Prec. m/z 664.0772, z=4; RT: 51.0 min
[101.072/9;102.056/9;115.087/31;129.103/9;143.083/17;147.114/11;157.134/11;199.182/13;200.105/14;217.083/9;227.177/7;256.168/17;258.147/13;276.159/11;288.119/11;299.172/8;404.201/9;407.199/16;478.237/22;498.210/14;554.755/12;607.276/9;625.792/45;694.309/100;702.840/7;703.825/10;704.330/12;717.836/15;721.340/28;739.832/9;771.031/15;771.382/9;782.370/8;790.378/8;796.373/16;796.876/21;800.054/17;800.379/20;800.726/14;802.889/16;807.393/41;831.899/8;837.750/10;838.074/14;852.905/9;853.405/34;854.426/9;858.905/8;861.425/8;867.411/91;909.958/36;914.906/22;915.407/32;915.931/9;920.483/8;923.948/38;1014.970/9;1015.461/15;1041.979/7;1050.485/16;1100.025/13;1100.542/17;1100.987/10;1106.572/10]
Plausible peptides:
1. AAIAQVASISANDPSIGELISEAMEK with a calcium ion in place of two protons (+37.947 Da) (unlocalised): 90%
From protein: Chaperonin GroEL (groEL, A0A1M6E6S5); Position in protein: 142-167
Labelled peaks:
101.072 Imm-Q
102.056 Imm-E
115.087 a2
129.103 y1-H2O
143.083 b2
147.114 y1
256.168 b3
258.147 y2-H2O
276.159 y2
288.119 int. SEA
299.172 int. AQV
404.201 y7++
407.199 y3
478.237 y4
607.276 y5
694.309 y6
790.378 y7-NH3
807.393 y7
914.906 y17++
915.407 y17++ M+1
920.483 y8
1014.970 y19++
1041.979 y20-NH3++
1050.485 y20++
1100.025 y21++

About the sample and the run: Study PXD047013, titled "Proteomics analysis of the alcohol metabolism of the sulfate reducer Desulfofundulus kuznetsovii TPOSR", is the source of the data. This sample is of Desulfofundulus sp. TPOSR origin. The study asks which enzymes a newly isolated thermophilic sulfate reducer uses to oxidise methanol, since its methyl transferase operon is incomplete. Cells were grown with sulfate and methanol, ethanol or lactate as electron donor, in medium with or without cobalt and vitamin B12, and whole-cell proteomes were compared by label-free quantification. Experimental condition: strain: TPOSR (DSM 110707); genome: GCF_011393055.1; material: cells; treatment: lactate (20 mM) as electron donor; time: mid-exponential phase. Proteins were proteolysed with trypsin. Spectra from Orbitrap Exploris 480, fragmentation method HCD.